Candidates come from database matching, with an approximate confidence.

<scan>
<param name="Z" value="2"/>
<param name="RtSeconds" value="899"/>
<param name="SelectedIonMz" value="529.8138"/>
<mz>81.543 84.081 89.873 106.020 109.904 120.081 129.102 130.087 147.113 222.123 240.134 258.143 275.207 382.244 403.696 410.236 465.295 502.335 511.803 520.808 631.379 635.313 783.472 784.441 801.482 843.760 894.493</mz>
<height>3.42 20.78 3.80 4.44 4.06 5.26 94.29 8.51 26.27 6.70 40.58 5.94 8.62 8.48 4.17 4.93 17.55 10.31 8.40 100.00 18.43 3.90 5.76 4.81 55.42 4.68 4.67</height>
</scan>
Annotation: y1 +K at 147.113, y2 +K at 275.207, y4 +NL at 502.335, y5 +E at 631.379, y7 +GI at 801.482, y8²⁺ +K at 465.295, b2 +EK at 258.143, y1-H2O at 129.102, y1-NH3 at 130.087, y7-H2O at 783.472, b2-H2O at 240.134, b4-H2O at 410.236, precursor-H2O²⁺ at 520.808, imm(K-NH3) at 84.081
Candidate peptides:
#1 EKGIENLKK (prob. 0.99)
Modifications: none; Elemental formula: C46H83N13O15; Precursor error: -0.1 ppm; Share of listed intensity explained: 86%; Protein: ATP-dependent 6-phosphofructokinase (pfkA, A0ABM5LZW5); Organism: Bacillus atrophaeus; Measured neutral mass: 1057.613 Da; Residues the ladder does not order: G3-I4, N6-L7

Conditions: Species sampled: Bacillus atrophaeus ATCC 9372. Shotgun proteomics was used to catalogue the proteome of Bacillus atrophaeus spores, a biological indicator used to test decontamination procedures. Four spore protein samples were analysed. Recorded for this sample: strain: ATCC 9372; material: spores; extract: SDS-PAGE single band, trypsin digest. Protease: trypsin. Measurements were performed with Q Exactive HF as the instrument.